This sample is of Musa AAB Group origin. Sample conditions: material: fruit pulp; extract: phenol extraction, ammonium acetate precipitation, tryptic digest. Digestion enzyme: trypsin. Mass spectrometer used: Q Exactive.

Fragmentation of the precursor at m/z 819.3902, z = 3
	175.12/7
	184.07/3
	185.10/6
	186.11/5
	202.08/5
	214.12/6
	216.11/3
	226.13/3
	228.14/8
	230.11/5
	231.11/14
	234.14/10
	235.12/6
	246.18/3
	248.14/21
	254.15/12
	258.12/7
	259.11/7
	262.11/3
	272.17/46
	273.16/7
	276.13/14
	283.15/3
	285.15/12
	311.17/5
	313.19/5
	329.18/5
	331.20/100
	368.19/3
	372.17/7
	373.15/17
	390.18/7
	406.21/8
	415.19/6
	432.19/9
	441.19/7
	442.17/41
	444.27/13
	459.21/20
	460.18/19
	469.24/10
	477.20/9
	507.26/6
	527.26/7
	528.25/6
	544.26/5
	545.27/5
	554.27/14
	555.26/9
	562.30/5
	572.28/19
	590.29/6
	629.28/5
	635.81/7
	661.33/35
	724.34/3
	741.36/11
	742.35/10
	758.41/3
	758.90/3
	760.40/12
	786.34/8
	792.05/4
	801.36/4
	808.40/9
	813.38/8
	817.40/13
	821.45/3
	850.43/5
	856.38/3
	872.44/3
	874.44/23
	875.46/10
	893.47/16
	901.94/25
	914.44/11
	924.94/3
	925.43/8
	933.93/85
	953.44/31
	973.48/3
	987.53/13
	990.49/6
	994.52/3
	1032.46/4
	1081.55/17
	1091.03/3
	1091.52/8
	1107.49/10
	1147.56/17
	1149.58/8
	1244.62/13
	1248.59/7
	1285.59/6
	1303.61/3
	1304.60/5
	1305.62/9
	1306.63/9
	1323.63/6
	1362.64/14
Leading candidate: QFNSIPGIM[+15.9949]EGNAKPDYATC[+57.0215]VK (0.45); alternatively QFNSIPGLM[+15.9949]EGNAKPDYATC[+57.0215]VK (0.45); alternatively QFNSIP[+15.9949]GIMEGNAKPDYATC[+57.0215]VK (0.05)
Neutral mass: 2455.149 Da
Peaks accounted for under the best match: y_2 246.18, a_2 248.14, b_2-H2O 258.12, b_2-NH3 259.11, b_2 276.13, b_3-H2O 372.17, b_3-NH3 373.15, b_3 390.18, y_3 406.21, internal ATC[+57.0215]V 432.19, b_4-H2O 459.21, b_4-NH3 460.18, b_4 477.20, y_4 507.26, a_5 562.30, b_5-H2O 572.28, b_5 590.29, y_6-NH3 724.34, y_6 741.36, precursor-H2O³⁺ 813.38, y_7 856.38, y_17-CH4SO²⁺ 901.94, y_17-H2O²⁺ 924.94, y_17-NH3²⁺ 925.43, y_17²⁺ 933.93, y_8 953.44, y_18²⁺ 990.49, y_9 1081.55, y_20²⁺ 1091.03, y_11-H2O 1248.59, b_12 1304.60, y_12-H2O 1305.62, y_12-NH3 1306.63, y_12 1323.63